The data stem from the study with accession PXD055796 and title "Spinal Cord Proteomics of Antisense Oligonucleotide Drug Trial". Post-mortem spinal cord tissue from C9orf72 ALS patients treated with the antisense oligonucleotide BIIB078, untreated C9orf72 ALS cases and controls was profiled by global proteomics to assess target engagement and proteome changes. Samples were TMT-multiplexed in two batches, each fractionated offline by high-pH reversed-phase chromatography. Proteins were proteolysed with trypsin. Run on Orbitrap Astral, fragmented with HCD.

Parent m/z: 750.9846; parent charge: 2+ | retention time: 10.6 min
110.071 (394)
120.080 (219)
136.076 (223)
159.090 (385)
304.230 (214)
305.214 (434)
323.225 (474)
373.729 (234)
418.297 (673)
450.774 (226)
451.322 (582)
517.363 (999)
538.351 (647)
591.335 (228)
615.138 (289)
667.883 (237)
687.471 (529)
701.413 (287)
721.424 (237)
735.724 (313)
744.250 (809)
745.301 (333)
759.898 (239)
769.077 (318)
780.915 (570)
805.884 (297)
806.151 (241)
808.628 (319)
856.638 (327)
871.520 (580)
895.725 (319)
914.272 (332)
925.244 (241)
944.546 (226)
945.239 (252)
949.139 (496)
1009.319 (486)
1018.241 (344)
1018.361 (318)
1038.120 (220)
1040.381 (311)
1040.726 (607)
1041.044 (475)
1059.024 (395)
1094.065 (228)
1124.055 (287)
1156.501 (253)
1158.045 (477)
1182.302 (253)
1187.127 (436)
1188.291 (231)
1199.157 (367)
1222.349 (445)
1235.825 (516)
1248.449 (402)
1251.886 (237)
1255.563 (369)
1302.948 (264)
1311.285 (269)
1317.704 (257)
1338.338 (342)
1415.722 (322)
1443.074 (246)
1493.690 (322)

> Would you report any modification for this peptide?
Reportable modification: yes; a TMTpro tag on the N-terminus and a TMTpro tag on K8.

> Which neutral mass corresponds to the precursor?
Taking the proton mass 1.00728 off the m/z and then multiplying by 2 gives 1499.955 Da.

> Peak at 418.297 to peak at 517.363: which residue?
The gap is 99.066, which matches valine (V), residue mass 99.068.

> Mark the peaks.
136.076 Imm-Y | 305.214 cleaved tag | 418.297 b1 | 451.322 y1 | 517.363 b2 | 538.351 y2 | 687.471 b4 | 701.413 y3 | 871.520 y5

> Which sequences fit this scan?
[TMTpro]-LVLGIYSK[TMTpro]
Certainty: secure